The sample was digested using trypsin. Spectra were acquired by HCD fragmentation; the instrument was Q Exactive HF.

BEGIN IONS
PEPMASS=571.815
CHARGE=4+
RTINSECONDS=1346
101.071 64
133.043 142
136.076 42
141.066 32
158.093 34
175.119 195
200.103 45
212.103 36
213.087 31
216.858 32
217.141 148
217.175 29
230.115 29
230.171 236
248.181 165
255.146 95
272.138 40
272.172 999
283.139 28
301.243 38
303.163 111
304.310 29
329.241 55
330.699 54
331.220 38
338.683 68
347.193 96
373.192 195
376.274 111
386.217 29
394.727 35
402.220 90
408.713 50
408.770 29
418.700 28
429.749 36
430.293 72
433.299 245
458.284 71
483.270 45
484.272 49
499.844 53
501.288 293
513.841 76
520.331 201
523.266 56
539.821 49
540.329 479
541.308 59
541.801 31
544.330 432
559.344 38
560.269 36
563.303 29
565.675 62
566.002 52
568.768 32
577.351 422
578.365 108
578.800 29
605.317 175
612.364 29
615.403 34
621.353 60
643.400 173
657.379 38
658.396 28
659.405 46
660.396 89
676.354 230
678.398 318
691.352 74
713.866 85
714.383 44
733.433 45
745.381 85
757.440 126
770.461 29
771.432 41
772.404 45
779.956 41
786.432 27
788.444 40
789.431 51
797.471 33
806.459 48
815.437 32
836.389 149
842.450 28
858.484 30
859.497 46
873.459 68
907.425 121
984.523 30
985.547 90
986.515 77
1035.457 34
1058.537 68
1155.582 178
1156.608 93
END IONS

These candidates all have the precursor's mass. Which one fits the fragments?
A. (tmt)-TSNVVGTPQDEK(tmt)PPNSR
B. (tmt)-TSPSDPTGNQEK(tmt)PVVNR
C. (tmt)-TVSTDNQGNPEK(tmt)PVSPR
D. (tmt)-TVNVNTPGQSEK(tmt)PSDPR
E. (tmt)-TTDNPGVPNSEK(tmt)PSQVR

Option D. Matches (b and y ions) = 3 for A, 2 for B, 4 for C, 8 for D and 2 for E.

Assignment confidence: 0.99
Explained peaks:
m/z 101.071: immonium Q
m/z 158.093: y1-17
m/z 175.119: y1
m/z 230.171: cleaved tag
m/z 255.146: y2-17
m/z 272.172: y2
m/z 283.139: internal-PGQ
m/z 331.220: b1
m/z 430.293: b2
m/z 544.330: b3
m/z 615.403: a4
m/z 643.400: b4
m/z 657.379: internal-K(tmt)PSD
m/z 757.440: b5
m/z 858.484: b6